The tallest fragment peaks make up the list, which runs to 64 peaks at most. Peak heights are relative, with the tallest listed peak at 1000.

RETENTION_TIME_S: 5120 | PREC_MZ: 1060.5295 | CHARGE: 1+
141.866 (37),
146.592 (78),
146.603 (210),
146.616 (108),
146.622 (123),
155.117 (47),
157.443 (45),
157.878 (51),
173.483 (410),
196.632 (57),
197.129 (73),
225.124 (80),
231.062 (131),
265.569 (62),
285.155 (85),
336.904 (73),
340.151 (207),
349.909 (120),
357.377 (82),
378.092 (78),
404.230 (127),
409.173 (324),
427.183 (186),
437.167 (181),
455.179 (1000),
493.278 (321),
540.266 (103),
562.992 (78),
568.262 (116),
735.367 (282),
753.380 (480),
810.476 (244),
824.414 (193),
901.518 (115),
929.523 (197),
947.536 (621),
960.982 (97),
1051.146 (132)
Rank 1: (pyro)-QLDDLKGAFA [secure, 99%]
Formula: C48H73N11O16
Share of listed intensity explained: 46%
Protein: Hemoglobin fetal subunit beta (P02081)
Residues: 76-85
Residues whose order the peaks leave open: Q1-L2, K6-G7, F9-A10
Explained peaks: 197.129 -> a2, 225.124 -> b2, 340.151 -> b3, 404.230 -> int(KGAF), 427.183 -> a4, 455.179 -> b4, 493.278 -> y5, 540.266 -> a5, 568.262 -> b5, 735.367 -> b7-H2O, 753.380 -> b7, 824.414 -> b8

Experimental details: The sample derives from Homo sapiens. Experimental condition: run type: fraction series; strain: SK-N-MC expressing HLA-A*02:01; material: cells; health: Ewing sarcoma; treatment: untreated; extract: HLA class I peptides (bb7.2 immunoprecipitation); fraction: 9. Protease: none. Data were collected on Orbitrap Fusion.